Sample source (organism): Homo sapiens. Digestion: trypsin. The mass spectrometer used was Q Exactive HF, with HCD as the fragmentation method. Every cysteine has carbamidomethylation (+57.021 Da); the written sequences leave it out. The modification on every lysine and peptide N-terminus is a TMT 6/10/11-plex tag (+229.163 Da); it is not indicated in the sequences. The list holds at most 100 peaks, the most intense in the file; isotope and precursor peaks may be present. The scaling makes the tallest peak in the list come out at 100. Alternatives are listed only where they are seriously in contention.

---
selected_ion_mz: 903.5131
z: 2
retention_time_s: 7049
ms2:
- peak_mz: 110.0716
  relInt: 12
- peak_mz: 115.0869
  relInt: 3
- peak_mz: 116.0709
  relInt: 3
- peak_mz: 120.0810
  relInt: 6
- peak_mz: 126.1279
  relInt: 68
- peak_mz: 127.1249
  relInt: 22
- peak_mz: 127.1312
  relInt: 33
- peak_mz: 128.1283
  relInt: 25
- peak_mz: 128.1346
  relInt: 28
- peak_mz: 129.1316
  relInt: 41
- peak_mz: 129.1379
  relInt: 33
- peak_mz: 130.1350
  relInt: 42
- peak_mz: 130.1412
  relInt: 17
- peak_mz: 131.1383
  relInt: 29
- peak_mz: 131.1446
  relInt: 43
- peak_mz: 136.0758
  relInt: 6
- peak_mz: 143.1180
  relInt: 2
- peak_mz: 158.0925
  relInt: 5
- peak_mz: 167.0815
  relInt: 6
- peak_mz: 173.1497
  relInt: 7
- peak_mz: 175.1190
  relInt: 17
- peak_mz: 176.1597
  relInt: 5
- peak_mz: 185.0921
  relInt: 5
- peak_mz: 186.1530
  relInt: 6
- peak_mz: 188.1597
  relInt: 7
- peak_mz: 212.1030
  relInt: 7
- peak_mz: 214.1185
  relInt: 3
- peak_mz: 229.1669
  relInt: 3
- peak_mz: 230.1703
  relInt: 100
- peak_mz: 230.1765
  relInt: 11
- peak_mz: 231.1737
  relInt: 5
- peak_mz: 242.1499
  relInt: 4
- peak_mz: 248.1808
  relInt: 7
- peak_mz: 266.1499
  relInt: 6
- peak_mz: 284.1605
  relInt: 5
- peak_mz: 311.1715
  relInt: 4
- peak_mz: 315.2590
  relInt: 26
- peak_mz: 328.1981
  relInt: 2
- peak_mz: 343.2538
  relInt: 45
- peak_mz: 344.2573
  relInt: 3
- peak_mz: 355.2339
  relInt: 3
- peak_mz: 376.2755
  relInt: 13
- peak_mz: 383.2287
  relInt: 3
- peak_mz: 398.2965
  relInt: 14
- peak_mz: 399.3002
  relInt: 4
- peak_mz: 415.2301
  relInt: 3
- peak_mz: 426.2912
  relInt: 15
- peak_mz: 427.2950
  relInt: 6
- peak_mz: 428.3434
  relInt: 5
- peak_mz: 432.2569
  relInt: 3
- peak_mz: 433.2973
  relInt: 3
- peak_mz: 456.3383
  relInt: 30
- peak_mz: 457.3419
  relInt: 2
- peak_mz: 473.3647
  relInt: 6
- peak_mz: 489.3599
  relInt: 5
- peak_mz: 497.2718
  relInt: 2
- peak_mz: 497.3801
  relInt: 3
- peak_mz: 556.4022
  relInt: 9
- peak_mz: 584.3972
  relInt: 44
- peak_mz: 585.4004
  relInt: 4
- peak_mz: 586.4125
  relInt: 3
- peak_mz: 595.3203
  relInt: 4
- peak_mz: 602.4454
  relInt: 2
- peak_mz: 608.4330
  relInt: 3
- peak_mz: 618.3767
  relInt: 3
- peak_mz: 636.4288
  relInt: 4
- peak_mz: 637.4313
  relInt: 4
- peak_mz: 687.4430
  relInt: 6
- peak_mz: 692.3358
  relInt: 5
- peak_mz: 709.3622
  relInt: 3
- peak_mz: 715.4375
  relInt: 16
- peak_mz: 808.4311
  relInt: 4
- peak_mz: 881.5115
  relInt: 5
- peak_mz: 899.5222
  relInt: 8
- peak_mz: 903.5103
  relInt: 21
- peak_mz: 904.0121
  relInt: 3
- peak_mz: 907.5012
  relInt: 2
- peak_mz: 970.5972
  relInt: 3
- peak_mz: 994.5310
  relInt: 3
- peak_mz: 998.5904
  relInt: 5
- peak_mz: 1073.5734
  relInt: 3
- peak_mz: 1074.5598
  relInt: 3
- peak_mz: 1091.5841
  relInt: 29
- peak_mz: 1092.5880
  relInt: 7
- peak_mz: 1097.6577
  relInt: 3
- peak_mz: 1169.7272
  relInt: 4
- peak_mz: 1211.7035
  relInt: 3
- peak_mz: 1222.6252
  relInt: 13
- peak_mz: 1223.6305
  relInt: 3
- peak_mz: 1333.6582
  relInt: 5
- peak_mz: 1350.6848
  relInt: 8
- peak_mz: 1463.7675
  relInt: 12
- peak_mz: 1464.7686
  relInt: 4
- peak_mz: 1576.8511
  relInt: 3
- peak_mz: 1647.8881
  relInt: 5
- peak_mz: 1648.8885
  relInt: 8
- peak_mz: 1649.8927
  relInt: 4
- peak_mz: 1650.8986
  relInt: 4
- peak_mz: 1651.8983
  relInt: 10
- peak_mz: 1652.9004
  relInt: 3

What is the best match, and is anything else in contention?
LLQMPSVVNYSGLR - secure

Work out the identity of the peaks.
175.12 = y1; 432.26 = y4; 595.32 = y5; 709.36 = y6; 808.43 = y7; 907.50 = y8; 994.53 = y9; 1091.58 = y10; 1222.63 = y11; 1350.68 = y12; 1463.77 = y13; 343.25 = b1; 456.34 = b2; 584.40 = b3; 715.44 = b4; 899.52 = b6; 998.59 = b7; 1097.66 = b8; 1211.70 = b9; 158.09 = y1-NH3; 328.20 = y3-NH3; 415.23 = y4-NH3; 692.34 = y6-NH3; 1073.57 = y10-H2O; 1074.56 = y10-NH3; 1333.66 = y12-NH3; 881.51 = b6-H2O; 315.26 = a1; 428.34 = a2; 556.40 = a3; 687.44 = a4; 970.60 = a7; 903.51 = p++; 167.08 = internal PS-H2O; 185.09 = internal PS; 214.12 = internal VN; 242.15 = internal LQ; 266.15 = internal PSV-H2O; 284.16 = internal PSV; 383.23 = internal PSVV; 497.27 = internal PSVVN; 136.08 = immonium Y; 230.17 = cleaved tag; 126.13 = tag reporter; 127.12 = tag reporter; 127.13 = tag reporter; 128.13 = tag reporter; 128.13 = tag reporter; 129.13 = tag reporter; 129.14 = tag reporter; 130.14 = tag reporter; 130.14 = tag reporter; 131.14 = tag reporter; 131.14 = tag reporter; 231.17 = cleaved tag iso1; 344.26 = b1 iso1; 457.34 = b2 iso1; 585.40 = b3 iso1; 904.01 = p++ iso1; 1092.59 = y10 iso1; 1223.63 = y11 iso1; 1464.77 = y13 iso1

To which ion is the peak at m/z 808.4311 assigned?
The signal at m/z 808.4311 corresponds to y7, namely the last 7 residues (VNYSGLR), charge 1+.